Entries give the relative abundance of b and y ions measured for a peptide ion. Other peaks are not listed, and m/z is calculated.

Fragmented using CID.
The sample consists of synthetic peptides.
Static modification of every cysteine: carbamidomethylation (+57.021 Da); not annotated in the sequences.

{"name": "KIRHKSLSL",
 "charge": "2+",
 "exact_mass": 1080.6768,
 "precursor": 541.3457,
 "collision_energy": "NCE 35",
 "mzs": [475.798,432.282,663.441,477.298,332.218,219.134,684.404,398.287,535.346,840.505,750.473,547.345,953.589,342.706,274.176,375.740,863.557,268.177,419.250,420.756],
 "intensities": [10000,8877,4045,2698,2585,1573,1573,1461,1349,1236,1011,674,674,562,337,337,337,225,225,225],
 "annotation": ["b8++","b7++","b5+","y8++","y3+","y2+","y6+","b3+","b4+","y7+","b6+","y5+","y8+","y6++","y5++","b6++","b7+","b4++","y4+","y7++"]}

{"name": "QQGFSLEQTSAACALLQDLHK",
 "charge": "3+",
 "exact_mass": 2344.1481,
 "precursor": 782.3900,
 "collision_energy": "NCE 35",
 "mzs": [942.978,842.920,899.462,1045.023,714.369,753.425,640.341,512.283,866.509,1097.577,663.845,937.547,1100.029,1168.614,584.811,1016.512,549.292,620.329,284.172,397.256,661.330,257.124,469.277,461.214,1019.479,1177.548,1239.651,1326.683],
 "intensities": [10000,4099,3401,3401,1500,1500,800,700,700,700,600,600,600,600,500,500,400,400,300,300,300,200,200,100,100,100,100,100],
 "annotation": ["y17++","y15++","y16++","y19++","y13++","y6+","y5+","y4+","y7+","y9+","y12++","y8+","b20++","y10+","y10++","y18++","y9++","y11++","y2+","y3+","b6+","b2+","y8++","b4+","b9+","b11+","y11+","y12+"]}

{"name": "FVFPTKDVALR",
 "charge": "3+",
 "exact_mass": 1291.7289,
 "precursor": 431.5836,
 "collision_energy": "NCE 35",
 "mzs": [523.803,247.144,450.269,573.336,359.240,394.213,288.203,467.755,175.119,360.708,418.221,458.309],
 "intensities": [10000,1700,1700,800,500,300,200,200,100,100,100,100],
 "annotation": ["y9++","b2+","y8++","y5+","y3+","b3+","y2+","b8++","y1+","b6++","b7++","y4+"]}

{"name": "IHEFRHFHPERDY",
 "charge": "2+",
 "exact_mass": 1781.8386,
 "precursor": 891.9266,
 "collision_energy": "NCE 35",
 "mzs": [801.390,702.334,1104.549,743.876,1100.491,1330.644,679.305,453.209,683.362,816.363,967.490,380.193,963.432,552.778,766.855,820.421,835.385,665.826],
 "intensities": [10000,2500,1300,1100,900,900,800,600,500,400,400,300,300,200,200,200,200,100],
 "annotation": ["b12++","y10++","b8+","b11++","y8+","b10+","y5+","y3+","b5+","y6+","b7+","b3+","y7+","b8++","y11++","b6+","y12++","b10++"]}